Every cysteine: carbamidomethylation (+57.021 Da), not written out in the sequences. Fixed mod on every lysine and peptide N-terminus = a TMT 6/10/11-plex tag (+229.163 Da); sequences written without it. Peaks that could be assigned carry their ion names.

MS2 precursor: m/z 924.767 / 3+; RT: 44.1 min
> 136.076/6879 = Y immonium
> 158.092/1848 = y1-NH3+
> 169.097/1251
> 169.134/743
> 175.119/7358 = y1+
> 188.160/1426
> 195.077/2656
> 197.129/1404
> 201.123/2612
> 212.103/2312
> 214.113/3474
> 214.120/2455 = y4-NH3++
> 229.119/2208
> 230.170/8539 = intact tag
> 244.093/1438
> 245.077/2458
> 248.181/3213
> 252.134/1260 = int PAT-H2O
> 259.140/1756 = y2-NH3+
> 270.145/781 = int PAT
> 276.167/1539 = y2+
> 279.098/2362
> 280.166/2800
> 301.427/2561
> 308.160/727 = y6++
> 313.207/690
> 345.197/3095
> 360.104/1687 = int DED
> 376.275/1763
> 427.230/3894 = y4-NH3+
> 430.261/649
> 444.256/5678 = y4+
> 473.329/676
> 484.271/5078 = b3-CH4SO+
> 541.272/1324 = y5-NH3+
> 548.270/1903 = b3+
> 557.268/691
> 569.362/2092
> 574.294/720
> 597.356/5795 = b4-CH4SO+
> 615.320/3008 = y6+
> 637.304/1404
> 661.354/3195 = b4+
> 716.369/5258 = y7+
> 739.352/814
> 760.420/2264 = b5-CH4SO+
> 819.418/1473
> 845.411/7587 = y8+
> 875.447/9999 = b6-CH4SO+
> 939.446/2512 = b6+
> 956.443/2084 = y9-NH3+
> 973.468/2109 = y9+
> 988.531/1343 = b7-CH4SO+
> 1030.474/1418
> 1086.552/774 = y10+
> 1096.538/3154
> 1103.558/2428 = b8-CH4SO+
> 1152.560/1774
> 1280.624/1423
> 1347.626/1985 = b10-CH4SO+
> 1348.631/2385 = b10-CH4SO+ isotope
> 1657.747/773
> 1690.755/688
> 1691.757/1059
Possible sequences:
1. M[+15.9949]GNLYDIDEDQM[+15.9949]LQETGNPATR, 90%
Modified residues: oxidation on M1 and oxidation on M12
Chemical formula: C111[13C]4H183N30[15N]O44S2
Monoisotopic mass: 2771.2581 Da
Share of listed intensity explained: 65%
Bond coverage: 11 of 21
Measured neutral mass: 2771.279 Da
Residues the ladder does not order: M1-N3, Y5-D6, I7-M12, G17-N18, P19-A20

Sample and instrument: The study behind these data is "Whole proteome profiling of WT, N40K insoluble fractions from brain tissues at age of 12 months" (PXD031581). The specimen is from Mus musculus. The sample: run type: fraction series; material: hippocampus; time: 12 months of age; extract: RIPA-insoluble fraction (8 M urea, 2% SDS); tmt mix: wild type and N40K transgenic; fraction: 33. Protease for the digest: trypsin. Spectra were acquired by HCD fragmentation; the instrument was Q Exactive HF.